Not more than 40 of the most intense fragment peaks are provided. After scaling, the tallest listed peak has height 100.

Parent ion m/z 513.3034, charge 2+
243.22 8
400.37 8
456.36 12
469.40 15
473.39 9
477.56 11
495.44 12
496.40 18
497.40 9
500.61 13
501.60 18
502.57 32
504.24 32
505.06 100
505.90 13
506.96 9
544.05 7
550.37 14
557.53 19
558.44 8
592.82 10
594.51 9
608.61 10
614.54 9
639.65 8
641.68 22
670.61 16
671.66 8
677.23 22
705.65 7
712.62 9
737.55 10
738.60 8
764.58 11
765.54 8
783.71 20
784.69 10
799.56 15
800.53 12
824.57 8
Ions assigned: [(557.53, "y5"), (670.61, "y6 +L"), (783.71, "y7 +L"), (243.22, "b2 +IE"), (469.40, "b4 +LL"), (641.68, "b6 +DG"), (504.24, "prec-H2O(2+)"), (558.44, "y5 M+1"), (671.66, "y6 M+1"), (784.69, "y7 M+1")]
Suggested sequence: IELLDGLPR
Match confidence: confident
PTMs: none; Chemical formula: C46H80N12O14; Calculated mass: 1024.5917 Da; Precursor mass error: +0.5 ppm; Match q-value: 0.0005; Source protein: AB hydrolase-1 domain-containing protein (SELMODRAFT_80187, D8QYD9); Position in protein: 212-220; Organism: Selaginella moellendorffii; Precursor neutral mass: 1024.592 Da

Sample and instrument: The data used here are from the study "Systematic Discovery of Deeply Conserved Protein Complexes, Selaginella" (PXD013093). Origin (species): Selaginella moellendorffii. Sample details: run type: fraction series; material: green tissue; extract: native protein extract, size exclusion chromatography; fraction: SEC fraction 06. Protein digestion was performed with trypsin. The mass spectrometer used for acquisition was Orbitrap Fusion Lumos. The fragment scans are low resolution (about ±0.5 m/z).